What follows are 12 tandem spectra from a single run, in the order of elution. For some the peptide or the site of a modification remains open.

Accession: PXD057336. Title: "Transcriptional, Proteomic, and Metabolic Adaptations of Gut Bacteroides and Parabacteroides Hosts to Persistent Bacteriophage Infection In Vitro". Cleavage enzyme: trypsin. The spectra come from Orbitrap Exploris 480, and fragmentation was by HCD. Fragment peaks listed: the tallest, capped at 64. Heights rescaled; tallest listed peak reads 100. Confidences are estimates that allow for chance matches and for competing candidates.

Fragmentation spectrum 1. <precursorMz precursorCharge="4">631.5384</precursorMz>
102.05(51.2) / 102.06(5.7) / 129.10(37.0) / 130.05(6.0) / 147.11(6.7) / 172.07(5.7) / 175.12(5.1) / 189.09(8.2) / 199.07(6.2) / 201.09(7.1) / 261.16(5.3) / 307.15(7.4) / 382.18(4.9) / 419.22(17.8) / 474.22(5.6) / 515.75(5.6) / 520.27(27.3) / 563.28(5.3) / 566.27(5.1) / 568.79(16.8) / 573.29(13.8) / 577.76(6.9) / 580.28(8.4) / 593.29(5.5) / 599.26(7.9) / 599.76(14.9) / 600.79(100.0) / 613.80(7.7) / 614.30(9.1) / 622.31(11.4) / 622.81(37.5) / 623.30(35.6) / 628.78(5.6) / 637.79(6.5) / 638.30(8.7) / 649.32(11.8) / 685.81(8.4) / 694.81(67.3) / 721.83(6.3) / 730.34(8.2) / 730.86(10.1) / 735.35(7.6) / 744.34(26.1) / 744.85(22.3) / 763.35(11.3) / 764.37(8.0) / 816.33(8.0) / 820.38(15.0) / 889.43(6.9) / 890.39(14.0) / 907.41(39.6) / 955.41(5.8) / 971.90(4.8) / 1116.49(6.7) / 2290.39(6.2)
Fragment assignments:
  147.11 y1
  419.22 y4
  520.27 y5
  649.32 y6
  763.35 y7
  382.18 y7 2+
  820.38 y8
  907.41 y9
  474.22 b4
  573.29 b5
  515.75 b9 2+
  580.28 b10 2+
  637.79 b11 2+
  694.81 b12 2+
  744.34 b13 2+
  129.10 y1-H2O
  890.39 y9-NH3
  199.07 b2-H2O
  628.78 b11-H2O 2+
  685.81 b12-H2O 2+
  735.35 b13-H2O 2+
  189.09 a2
  102.05 imm(E)
  638.30 b11 2+ 13C
Putative peptide: SEKEVKAEEEN[+0.9840]NVESGNETGNTK (0.75); or SEKEVKAEEENN[+0.9840]VESGNETGNTK (0.25)

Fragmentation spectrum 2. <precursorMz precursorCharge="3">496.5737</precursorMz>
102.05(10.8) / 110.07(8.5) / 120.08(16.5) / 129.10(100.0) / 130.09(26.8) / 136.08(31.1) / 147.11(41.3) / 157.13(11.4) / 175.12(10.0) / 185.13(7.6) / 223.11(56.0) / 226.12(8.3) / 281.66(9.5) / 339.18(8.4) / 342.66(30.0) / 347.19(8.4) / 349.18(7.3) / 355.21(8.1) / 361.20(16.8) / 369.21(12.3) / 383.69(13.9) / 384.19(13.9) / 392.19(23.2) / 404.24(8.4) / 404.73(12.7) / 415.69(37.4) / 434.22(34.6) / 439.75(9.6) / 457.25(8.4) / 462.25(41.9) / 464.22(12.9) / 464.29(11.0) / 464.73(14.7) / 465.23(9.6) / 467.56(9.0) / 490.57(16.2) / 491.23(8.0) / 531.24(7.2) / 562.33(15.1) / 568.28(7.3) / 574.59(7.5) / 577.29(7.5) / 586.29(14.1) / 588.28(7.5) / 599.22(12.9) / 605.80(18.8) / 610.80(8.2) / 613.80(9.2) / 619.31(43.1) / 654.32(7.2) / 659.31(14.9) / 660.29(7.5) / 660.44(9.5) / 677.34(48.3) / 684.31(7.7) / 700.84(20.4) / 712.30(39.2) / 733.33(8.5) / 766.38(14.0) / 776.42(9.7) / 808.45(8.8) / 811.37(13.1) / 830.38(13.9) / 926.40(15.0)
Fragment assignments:
  147.11 y1
  347.19 y3
  434.22 y4
  281.66 y5 2+
  677.34 y6
  339.18 y6 2+
  776.42 y7
  619.31 y11 2+
  700.84 y12 2+
  467.56 y12 3+
  599.22 b5
  712.30 b6
  811.37 b7
  926.40 b8
  129.10 y1-H2O
  130.09 y1-NH3
  610.80 y11-NH3 2+
  223.11 a2
  684.31 a6
  490.57 precursor-H2O 3+
  102.05 imm(E)
  110.07 imm(H)
  136.08 imm(Y)
Putative peptide: SYD[-18.0106]HNLVDKSAEK (0.85)

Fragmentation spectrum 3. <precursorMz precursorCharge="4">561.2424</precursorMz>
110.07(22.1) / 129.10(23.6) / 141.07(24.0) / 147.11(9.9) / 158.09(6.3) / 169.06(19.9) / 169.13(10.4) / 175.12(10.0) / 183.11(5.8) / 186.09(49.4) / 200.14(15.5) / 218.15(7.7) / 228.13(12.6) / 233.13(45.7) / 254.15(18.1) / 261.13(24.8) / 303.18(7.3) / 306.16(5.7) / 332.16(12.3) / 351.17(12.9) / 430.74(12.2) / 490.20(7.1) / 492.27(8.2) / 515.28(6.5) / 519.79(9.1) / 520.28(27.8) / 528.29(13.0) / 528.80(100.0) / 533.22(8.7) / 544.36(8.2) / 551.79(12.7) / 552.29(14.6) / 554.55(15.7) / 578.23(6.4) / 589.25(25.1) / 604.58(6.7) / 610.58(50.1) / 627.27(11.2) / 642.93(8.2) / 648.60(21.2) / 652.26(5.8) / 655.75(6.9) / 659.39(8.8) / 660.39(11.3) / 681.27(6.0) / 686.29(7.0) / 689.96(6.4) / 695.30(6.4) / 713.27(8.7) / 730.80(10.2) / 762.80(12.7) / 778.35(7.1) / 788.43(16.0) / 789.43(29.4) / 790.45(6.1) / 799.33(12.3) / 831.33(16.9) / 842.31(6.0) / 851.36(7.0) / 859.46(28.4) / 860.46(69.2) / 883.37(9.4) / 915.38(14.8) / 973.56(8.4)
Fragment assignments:
  147.11 y1
  218.15 y2
  695.30 y6
  490.20 y8 2+
  655.75 y11 2+
  713.27 y12 2+
  762.80 y13 2+
  831.33 y14 2+
  554.55 y14 3+
  578.23 y15 3+
  915.38 y16 2+
  610.58 y16 3+
  648.60 y17 3+
  686.29 y18 3+
  186.09 b2
  129.10 y1-H2O
  200.14 y2-H2O
  681.27 y12-CH4SO 2+
  730.80 y13-CH4SO 2+
  799.33 y14-CH4SO 2+
  883.37 y16-CH4SO 2+
  169.06 b2-NH3
  158.09 a2
  306.16 int(PAH)
  110.07 imm(H)
Putative peptide: ANINPAHVDSEDHM[+15.9949]ESNM[+15.9949]AK (0.70)

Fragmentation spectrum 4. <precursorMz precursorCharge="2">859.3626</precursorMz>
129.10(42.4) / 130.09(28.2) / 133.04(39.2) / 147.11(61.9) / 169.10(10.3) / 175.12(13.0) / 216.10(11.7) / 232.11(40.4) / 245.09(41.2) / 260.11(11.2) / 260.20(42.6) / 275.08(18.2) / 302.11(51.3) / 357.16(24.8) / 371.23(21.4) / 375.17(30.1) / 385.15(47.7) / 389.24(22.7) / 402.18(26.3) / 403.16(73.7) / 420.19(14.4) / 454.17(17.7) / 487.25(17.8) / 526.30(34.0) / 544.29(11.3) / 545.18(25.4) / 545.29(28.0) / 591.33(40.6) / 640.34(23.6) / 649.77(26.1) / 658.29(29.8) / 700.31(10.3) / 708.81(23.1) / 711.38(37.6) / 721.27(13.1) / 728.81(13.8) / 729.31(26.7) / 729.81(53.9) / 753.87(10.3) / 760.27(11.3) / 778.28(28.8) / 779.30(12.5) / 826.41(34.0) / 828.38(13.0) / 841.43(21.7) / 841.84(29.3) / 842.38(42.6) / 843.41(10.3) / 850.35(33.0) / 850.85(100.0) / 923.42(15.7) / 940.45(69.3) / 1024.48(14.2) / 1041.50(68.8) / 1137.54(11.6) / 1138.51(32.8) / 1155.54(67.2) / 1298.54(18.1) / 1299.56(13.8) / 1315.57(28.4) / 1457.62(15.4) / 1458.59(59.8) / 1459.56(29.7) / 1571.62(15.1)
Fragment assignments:
  147.11 y1
  260.20 y2
  389.24 y3
  526.30 y4
  640.34 y5
  711.38 y6
  826.41 y7
  940.45 y8
  1041.50 y9
  1155.54 y10
  1315.57 y11
  658.29 y11 2+
  708.81 y12 2+
  245.09 b2
  302.11 b3
  403.16 b4
  778.28 b7
  1571.62 b14
  129.10 y1-H2O
  130.09 y1-NH3
  371.23 y3-H2O
  923.42 y8-NH3
  1024.48 y9-NH3
  1138.51 y10-NH3
  1298.54 y11-NH3
  649.77 y11-NH3 2+
  728.81 y13-NH3 2+
  385.15 b4-H2O
  545.18 b5-H2O
  760.27 b7-H2O
  375.17 a4
  850.35 precursor-H2O 2+
  850.85 precursor-NH3 2+
  216.10 int(NT)
  275.08 int(C[+57.0215]N)
  133.04 imm(C(cam))
Putative peptide: FN[-17.0265]GTC[+57.0215]NTNDANHEIK (0.70)

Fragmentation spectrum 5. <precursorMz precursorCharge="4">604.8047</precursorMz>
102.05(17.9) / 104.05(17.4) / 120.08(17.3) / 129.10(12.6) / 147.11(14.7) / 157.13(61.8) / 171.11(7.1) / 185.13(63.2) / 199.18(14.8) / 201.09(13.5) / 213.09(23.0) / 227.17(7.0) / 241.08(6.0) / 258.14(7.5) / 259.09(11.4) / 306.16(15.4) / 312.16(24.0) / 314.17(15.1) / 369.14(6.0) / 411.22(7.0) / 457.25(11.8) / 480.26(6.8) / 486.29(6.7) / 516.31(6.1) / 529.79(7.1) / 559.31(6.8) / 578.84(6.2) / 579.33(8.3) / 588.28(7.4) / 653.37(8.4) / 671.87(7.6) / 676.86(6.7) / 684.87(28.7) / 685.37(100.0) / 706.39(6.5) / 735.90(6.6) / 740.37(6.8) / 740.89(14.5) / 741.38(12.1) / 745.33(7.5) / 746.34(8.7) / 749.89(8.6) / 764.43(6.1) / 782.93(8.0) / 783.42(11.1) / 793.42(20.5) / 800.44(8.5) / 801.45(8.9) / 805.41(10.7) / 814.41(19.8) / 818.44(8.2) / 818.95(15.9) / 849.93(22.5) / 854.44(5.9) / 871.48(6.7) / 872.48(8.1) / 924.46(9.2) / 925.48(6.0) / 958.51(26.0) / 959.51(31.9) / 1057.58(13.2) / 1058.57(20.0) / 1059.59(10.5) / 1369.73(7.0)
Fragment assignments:
  147.11 y1
  486.29 y4
  782.93 y14 2+
  818.44 y15 2+
  129.10 y1-H2O
  241.08 b2-NH3
  369.14 b3-H2O
  102.05 a1
  104.05 imm(M)
  120.08 imm(F)
  783.42 y14 2+ 13C
  818.95 y15 2+ 13C
Putative peptide: EQEYVMAGGPLFIDKNHPELK with an M+1 precursor (0.50)

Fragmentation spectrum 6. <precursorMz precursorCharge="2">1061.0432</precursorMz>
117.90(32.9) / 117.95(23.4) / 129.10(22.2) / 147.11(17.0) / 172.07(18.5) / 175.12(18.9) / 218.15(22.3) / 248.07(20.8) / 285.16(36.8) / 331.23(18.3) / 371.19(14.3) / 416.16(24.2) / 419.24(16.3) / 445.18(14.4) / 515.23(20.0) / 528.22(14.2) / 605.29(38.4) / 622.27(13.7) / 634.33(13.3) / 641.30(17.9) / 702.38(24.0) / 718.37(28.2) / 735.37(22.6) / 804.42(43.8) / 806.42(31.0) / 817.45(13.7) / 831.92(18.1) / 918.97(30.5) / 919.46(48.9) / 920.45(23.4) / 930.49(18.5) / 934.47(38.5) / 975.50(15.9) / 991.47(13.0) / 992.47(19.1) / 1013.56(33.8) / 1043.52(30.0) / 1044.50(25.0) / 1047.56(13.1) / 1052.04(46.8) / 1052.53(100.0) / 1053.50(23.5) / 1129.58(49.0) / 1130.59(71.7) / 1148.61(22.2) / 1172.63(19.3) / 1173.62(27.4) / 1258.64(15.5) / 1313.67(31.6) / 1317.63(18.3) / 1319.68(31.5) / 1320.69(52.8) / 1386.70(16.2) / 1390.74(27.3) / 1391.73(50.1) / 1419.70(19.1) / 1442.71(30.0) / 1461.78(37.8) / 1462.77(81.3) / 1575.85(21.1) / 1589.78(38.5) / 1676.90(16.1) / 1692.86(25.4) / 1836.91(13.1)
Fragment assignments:
  147.11 y1
  218.15 y2
  331.23 y3
  702.38 y6
  930.49 y8
  1173.62 y10
  1320.69 y11
  1391.73 y12
  1462.77 y13
  1575.85 y14
  1676.90 y15
  1836.91 y16
  918.97 y16 2+
  975.50 y17 2+
  172.07 b2
  285.16 b3
  445.18 b4
  1419.70 b13
  129.10 y1-H2O
  528.22 b5-H2O
  641.30 b6-H2O
  1052.04 precursor-H2O 2+
  1052.53 precursor-NH3 2+
  371.19 int(EQL)
Putative peptide: NGLC[+57.0215]TIAAFN[+0.9840]KEVNEQLAK (0.90)

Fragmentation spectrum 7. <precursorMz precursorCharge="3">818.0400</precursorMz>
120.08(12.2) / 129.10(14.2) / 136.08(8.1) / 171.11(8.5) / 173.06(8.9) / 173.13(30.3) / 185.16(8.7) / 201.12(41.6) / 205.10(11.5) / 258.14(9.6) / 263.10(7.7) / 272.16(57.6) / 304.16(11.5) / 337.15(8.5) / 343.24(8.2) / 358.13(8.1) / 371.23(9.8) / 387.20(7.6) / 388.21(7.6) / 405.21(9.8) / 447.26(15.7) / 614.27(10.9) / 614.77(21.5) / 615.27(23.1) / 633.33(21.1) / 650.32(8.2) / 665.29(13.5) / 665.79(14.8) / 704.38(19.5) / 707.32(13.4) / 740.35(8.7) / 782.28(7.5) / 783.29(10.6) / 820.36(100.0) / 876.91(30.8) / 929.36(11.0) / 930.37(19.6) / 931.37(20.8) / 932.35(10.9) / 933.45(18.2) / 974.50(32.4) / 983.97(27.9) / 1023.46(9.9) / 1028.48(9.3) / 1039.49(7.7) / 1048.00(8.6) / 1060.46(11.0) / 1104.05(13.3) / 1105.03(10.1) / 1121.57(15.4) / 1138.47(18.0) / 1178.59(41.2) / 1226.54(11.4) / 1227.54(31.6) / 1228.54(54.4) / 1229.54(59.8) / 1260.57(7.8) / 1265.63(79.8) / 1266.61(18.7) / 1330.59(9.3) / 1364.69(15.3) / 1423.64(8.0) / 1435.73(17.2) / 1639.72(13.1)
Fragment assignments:
  650.32 y5
  1138.47 y9
  707.32 y11 2+
  1639.72 y13
  820.36 y13 2+
  876.91 y14 2+
  933.45 y15 2+
  983.97 y16 2+
  1048.00 y17 2+
  1105.03 y18 2+
  173.06 b2
  358.13 b4
  387.20 int(EFK-H2O)
  405.21 int(EFK)
  120.08 imm(F)
Putative peptide: N[+0.9840]GANQTLLPEFKDEEDQEFAR (0.95)

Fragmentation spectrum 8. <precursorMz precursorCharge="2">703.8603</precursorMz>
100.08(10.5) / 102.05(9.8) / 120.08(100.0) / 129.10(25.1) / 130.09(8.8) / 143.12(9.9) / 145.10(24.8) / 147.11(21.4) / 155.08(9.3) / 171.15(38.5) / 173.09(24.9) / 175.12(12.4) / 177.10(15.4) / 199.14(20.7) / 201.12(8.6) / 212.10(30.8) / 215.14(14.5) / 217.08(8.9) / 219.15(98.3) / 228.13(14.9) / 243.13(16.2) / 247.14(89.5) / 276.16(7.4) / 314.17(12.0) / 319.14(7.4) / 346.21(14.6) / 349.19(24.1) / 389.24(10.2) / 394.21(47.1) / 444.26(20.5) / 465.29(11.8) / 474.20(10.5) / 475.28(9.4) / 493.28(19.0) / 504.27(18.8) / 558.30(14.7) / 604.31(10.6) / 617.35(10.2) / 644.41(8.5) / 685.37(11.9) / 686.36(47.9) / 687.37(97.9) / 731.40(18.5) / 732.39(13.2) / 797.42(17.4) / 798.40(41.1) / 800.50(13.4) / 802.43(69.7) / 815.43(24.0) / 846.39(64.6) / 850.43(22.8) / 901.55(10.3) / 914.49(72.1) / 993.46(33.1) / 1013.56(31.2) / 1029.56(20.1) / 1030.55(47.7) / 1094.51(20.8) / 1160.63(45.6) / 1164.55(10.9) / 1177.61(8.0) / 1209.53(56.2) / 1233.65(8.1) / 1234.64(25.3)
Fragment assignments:
  147.11 y1
  276.16 y2
  389.24 y3
  504.27 y4
  617.35 y5
  731.40 y6
  802.43 y7
  1030.55 y9
  1177.61 y10
  1234.64 y11
  173.09 b2
  129.10 y1-H2O
  130.09 y1-NH3
  155.08 b2-H2O
  212.10 b3-H2O
  474.20 b5-H2O
  145.10 a2
  102.05 imm(E)
  120.08 imm(F)
Putative peptide: ATGFN[+0.9840]IANIDLEK (0.90); or ATGFNIAN[+0.9840]IDLEK (0.05)

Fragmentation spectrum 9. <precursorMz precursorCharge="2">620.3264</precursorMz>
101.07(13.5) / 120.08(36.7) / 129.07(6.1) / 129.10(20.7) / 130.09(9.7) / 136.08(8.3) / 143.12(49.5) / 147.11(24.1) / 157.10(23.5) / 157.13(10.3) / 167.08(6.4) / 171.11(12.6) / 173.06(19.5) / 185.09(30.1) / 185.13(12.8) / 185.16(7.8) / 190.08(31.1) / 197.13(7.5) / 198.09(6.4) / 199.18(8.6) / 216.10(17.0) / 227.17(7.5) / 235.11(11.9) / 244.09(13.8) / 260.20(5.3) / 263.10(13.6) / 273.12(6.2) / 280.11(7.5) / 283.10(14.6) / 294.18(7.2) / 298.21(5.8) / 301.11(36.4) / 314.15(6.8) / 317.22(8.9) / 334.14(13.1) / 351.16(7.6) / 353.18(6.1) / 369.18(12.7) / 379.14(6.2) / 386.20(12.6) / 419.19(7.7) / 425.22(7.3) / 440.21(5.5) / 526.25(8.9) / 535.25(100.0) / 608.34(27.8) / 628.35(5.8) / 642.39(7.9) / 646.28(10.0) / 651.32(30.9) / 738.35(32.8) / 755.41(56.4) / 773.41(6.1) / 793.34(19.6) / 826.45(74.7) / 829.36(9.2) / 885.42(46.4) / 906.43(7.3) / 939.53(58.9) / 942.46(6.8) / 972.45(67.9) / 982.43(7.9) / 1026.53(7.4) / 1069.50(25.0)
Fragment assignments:
  147.11 y1
  260.20 y2
  317.22 y3
  608.34 y6
  755.41 y7
  826.45 y8
  939.53 y9
  173.06 b2
  301.11 b3
  129.10 y1-H2O
  130.09 y1-NH3
  283.10 b3-H2O
  273.12 a3
  101.07 imm(Q)
  120.08 imm(F)
Putative peptide: GN[+0.9840]QLAFGSFGIK (0.90)

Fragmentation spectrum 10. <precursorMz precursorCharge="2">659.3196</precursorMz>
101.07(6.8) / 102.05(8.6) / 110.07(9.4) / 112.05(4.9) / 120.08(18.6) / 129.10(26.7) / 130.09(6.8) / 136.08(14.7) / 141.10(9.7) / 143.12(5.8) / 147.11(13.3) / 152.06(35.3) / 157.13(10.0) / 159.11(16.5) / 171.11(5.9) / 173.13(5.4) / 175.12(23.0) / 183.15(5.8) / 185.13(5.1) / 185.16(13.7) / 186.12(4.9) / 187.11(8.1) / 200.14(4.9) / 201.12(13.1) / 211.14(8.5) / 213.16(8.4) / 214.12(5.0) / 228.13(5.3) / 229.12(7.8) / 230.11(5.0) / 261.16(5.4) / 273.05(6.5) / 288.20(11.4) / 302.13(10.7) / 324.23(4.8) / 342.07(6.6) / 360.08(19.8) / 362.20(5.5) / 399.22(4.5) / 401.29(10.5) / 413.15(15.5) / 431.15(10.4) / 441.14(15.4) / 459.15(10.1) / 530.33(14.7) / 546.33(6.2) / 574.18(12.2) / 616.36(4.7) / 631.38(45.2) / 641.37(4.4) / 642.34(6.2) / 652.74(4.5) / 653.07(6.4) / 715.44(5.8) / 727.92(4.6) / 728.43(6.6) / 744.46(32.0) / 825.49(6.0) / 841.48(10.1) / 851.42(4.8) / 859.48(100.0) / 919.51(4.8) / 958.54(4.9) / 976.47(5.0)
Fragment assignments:
  175.12 y1
  288.20 y2
  401.29 y3
  530.33 y4
  631.38 y5
  744.46 y6
  859.48 y7
  273.05 b2
  360.08 b3
  459.15 b4
  574.18 b5
  841.48 y7-H2O
  342.07 b3-H2O
  441.14 b4-H2O
  159.11 int(SV-CO)
  187.11 int(SV)
  201.12 int(DL-CO)
  229.12 int(DL)
  302.13 int(SVD)
  102.05 imm(E)
Putative peptide: C[+39.9949]ESVDLTEIIR (0.75)

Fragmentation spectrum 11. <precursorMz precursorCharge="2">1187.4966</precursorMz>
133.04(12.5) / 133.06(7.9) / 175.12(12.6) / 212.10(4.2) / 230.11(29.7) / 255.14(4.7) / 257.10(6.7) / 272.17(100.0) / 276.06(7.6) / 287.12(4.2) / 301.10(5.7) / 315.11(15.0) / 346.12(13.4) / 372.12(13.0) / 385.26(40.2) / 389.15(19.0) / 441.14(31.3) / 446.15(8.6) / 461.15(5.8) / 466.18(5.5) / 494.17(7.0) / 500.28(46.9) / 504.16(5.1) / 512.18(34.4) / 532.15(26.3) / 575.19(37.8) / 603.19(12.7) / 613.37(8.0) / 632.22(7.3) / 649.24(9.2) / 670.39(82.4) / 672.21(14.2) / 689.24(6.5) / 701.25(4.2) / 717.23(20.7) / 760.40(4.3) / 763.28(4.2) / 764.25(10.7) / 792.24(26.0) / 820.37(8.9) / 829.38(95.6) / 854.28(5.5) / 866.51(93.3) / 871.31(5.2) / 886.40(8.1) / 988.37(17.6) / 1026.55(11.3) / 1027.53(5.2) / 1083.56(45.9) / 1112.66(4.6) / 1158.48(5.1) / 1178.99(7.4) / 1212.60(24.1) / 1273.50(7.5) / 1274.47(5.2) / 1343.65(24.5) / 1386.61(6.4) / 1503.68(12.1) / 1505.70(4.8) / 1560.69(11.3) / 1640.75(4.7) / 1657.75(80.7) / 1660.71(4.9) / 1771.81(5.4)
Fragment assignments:
  175.12 y1
  272.17 y2
  385.26 y3
  500.28 y4
  613.37 y5
  670.39 y6
  866.51 y8
  1026.55 y9
  1083.56 y10
  1212.60 y11
  1343.65 y12
  1503.68 y13
  1560.69 y14
  1657.75 y15
  829.38 y15 2+
  1771.81 y16
  886.40 y16 2+
  257.10 b2
  372.12 b3
  532.15 b4
  603.19 b5
  717.23 b6
  871.31 b8
  255.14 y2-NH3
  1640.75 y15-NH3
  820.37 y15-H2O 2+
  854.28 b8-NH3
  504.16 a4
  575.19 a5
  689.24 a6
  1178.99 precursor-NH3 2+
  212.10 int(NP)
  276.06 int(DC[+57.0215])
  315.11 int(PGC[+57.0215])
  346.12 int(C[+57.0215]AN)
  389.15 int(LDC[+57.0215])
  446.15 int(PGC[+57.0215]M)
  461.15 int(DC[+57.0215]AN)
  632.22 int(PGC[+57.0215]MEG)
  133.04 imm(C(cam))
Putative peptide: C[+39.9949]LDC[+57.0215]ANPGC[+57.0215]MEGC[+57.0215]PVGIDIPR (0.75)

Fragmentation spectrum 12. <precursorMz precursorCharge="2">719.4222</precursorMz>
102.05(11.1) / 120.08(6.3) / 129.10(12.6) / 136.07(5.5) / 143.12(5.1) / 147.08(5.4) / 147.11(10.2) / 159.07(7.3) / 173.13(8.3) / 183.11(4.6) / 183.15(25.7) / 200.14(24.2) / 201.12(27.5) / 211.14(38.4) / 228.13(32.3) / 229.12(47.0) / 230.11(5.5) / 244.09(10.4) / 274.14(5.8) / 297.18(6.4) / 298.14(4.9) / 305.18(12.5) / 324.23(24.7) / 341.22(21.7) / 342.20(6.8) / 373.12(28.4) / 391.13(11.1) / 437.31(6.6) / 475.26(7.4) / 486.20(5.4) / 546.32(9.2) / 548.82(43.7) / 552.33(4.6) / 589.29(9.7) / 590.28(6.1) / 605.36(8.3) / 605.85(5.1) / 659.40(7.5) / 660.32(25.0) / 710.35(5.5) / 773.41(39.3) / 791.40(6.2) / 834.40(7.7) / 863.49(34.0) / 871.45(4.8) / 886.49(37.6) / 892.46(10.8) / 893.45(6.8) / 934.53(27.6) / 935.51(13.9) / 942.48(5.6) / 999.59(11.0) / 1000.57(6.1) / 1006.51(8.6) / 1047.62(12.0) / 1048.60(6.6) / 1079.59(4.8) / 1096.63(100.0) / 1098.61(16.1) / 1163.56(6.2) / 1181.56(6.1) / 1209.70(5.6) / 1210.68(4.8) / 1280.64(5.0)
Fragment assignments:
  147.11 y1
  475.26 y5
  589.29 y6
  660.32 y7
  773.41 y8
  886.49 y9
  999.59 y10
  1096.63 y11
  548.82 y11 2+
  1209.70 y12
  605.36 y12 2+
  229.12 b2
  342.20 b3
  552.33 b5
  129.10 y1-H2O
  1079.59 y11-NH3
  201.12 a2
  183.15 int(LP-CO)
  211.14 int(LP)
  324.23 int(LLP)
  437.31 int(LLPL)
Putative peptide: N[+0.9840]LLPLIIANGGVDK (0.80); or NLLPLIIANGGVDK with an M+1 precursor (0.20)